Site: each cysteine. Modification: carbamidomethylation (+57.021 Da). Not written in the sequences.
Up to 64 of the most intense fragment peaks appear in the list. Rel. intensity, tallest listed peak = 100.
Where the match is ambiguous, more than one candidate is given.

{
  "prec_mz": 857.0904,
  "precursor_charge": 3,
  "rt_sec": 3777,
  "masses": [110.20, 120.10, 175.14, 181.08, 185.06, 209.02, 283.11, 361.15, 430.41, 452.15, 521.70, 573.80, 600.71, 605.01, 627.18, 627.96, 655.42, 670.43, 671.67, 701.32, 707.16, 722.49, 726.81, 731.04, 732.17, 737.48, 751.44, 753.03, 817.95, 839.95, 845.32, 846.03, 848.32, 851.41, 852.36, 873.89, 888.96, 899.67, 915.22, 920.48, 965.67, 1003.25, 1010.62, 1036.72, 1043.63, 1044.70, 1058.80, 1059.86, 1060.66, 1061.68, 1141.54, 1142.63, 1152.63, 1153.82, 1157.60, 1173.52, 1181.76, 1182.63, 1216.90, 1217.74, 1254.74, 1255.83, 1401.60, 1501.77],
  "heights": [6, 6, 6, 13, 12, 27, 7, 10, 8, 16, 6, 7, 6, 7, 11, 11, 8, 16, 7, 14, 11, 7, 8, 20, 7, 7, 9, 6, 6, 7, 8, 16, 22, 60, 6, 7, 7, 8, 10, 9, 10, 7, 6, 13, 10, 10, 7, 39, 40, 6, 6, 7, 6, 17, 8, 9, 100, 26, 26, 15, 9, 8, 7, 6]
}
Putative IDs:
1. HAGGEPANFLDVGGGASPDRVATAFR, probability 0.90
Chemical formula: C111H169N35O36
Explained intensity: 31%
Bonds covered: 10 of 25
Species: Methylorubrum extorquens
Measured neutral mass: 2568.249 Da
Peak annotations: 120.10 -> imm F | 175.14 -> y1 | 181.08 -> a2 | 209.02 -> b2 | 283.11 -> y5^2 | 452.15 -> b5 | 605.01 -> b12^2 | 731.04 -> y15^2 | 817.95 -> b18^2 | 845.32 -> y17^2 | 851.41 -> prec-18^3 | 1003.25 -> b21^2 | 1059.86 -> y21^2 | 1152.63 -> y23^2 | 1173.52 -> y11-17 | 1216.90 -> y25^2

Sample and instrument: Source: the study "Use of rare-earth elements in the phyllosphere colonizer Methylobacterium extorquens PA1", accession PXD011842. Taxon: Methylorubrum extorquens PA1. The proteins underwent trypsin digestion. Mass spectrometer Orbitrap Fusion, fragmentation HCD. Fragments were measured at unit resolution, so match them within 0.5 m/z.